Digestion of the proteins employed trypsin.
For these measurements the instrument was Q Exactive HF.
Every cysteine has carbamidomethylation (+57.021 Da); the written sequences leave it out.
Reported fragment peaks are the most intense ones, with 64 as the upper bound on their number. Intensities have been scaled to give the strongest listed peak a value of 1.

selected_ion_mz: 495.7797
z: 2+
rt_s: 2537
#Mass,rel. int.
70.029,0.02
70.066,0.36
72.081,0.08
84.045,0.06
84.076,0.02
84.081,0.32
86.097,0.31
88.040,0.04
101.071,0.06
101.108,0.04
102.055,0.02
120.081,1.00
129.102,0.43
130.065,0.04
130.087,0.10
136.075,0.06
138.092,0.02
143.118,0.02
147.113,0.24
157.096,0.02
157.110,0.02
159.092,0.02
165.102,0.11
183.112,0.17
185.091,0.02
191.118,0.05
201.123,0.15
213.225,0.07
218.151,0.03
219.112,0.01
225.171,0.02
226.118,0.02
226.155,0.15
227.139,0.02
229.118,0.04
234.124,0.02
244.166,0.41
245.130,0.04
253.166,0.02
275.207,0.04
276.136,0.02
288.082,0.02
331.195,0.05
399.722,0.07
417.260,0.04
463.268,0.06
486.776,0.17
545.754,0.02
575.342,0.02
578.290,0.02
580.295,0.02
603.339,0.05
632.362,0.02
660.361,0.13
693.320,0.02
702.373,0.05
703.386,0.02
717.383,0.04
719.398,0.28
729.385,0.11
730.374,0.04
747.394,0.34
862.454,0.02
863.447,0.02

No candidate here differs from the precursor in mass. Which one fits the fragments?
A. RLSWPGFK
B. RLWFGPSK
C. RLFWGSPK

C = RLFWGSPK.

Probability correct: 99%
Labelled peaks: 147.113 = y1 | 244.166 = y2 | 331.195 = y3 | 417.260 = b3 | 603.339 = b4 | 660.361 = b5 | 747.394 = b6 | 129.102 = y1-H2O | 130.087 = y1-NH3 | 226.155 = y2-H2O | 227.139 = y2-NH3 | 253.166 = b2-NH3 | 729.385 = b6-H2O | 730.374 = b6-NH3 | 575.342 = a4 | 632.362 = a5 | 719.398 = a6 | 486.776 = precursor-H2O 2+ | 157.096 = int. SP-CO | 185.091 = int. SP | 70.066 = Imm-P | 84.081 = Imm-K-NH3 | 86.097 = Imm-L/I | 101.108 = Imm-K | 120.081 = Imm-F | 159.092 = Imm-W